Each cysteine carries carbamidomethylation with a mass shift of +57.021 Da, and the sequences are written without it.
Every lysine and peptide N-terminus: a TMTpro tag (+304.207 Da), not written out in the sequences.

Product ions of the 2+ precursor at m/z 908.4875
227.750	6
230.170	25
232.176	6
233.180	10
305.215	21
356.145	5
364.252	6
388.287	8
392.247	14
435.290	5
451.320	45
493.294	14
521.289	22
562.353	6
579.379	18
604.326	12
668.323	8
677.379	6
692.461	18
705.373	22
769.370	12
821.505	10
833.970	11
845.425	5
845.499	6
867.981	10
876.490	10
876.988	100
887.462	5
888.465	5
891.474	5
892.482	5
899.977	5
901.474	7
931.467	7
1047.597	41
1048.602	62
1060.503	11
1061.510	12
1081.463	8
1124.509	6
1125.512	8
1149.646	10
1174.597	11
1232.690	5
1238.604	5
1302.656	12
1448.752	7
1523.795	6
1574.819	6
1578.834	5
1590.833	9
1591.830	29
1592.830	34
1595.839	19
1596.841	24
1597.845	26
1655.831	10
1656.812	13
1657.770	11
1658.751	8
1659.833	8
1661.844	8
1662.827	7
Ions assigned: 451.320 = y1, 579.379 = y2, 692.461 = y3, 821.505 = y4, 1047.597 = y6, 392.247 = b1, 521.289 = b2, 668.323 = b3, 769.370 = b4, 1124.509 = b7, 562.353 = y2-NH3, 604.326 = b3-CH4SO, 705.373 = b4-CH4SO, 931.467 = b6-CH4SO, 364.252 = a1, 493.294 = a2, 876.490 = parent-CH4SO^2, 899.977 = parent-NH3^2, 356.145 = int(PEE), 305.215 = intact tag
Proposed peptides: {"SEM[Oxidation]TPEELQK": 0.99}
Monoisotopic mass: 1814.9581 Da; Matched intensity: 33%; Cleavages seen: 8 of 9; Species: Homo sapiens; Neutral mass: 1814.960 Da

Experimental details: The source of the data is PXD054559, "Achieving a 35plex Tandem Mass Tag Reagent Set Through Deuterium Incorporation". Taxon: Homo sapiens. Experimental condition: material: cells. Digestion of the proteins employed trypsin. Acquired with HCD fragmentation.